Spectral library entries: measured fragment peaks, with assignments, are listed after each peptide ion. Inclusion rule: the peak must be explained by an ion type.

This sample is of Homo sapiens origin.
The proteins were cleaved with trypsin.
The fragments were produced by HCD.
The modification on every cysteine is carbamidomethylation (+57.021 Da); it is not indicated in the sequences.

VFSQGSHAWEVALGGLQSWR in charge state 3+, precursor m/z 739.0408
	1299.614 (14) (b12)
	1228.579 (6) (b11)
	1129.509 (23) (b10)
	1086.605 (5) (y10)
	1000.461 (6) (b9)
	987.541 (21) (y9)
	984.988 (10) (y18^2)
	916.503 (32) (y8)
	803.418 (100) (y7)
	786.388 (4) (y7-17)
	746.395 (33) (y6)
	689.375 (8) (y5)
	650.307 (8) (b12^2)
	614.792 (11) (b11^2)
	576.291 (16) (y4)
	565.257 (25) (b10^2)
	448.232 (11) (y3)
	247.145 (9) (b2)
	219.150 (14) (a2)
	186.088 (7) (int QG)
	175.119 (6) (y1)
	171.113 (4) (int VA)
	159.092 (7) (W immonium)
	120.081 (18) (F immonium)
	110.072 (9) (H immonium)
	102.056 (6) (E immonium)
	101.072 (5) (Q immonium)
Estimated confidence: secure

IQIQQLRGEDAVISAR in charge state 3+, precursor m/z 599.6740
	917.469 (6) (y9)
	842.460 (27) (y15^2)
	833.948 (19) (y15-17^2)
	803.437 (5) (b15-17^2)
	778.431 (100) (y14^2)
	731.406 (4) (y7)
	721.889 (37) (y13^2)
	713.380 (7) (y13-17^2)
	712.883 (3) (y13-18^2)
	657.860 (12) (y12^2)
	616.378 (12) (y6)
	593.831 (8) (y11^2)
	537.291 (3) (y10^2)
	446.272 (7) (y4)
	370.210 (3) (int QIQ)
	333.188 (5) (y3)
	316.162 (2) (y3-17)
	284.197 (3) (int AVI)
	242.150 (29) (b2)
	225.124 (9) (b2-17)
	214.155 (4) (a2)
	175.119 (7) (y1)
	101.072 (3) (Q immonium)
Estimated confidence: secure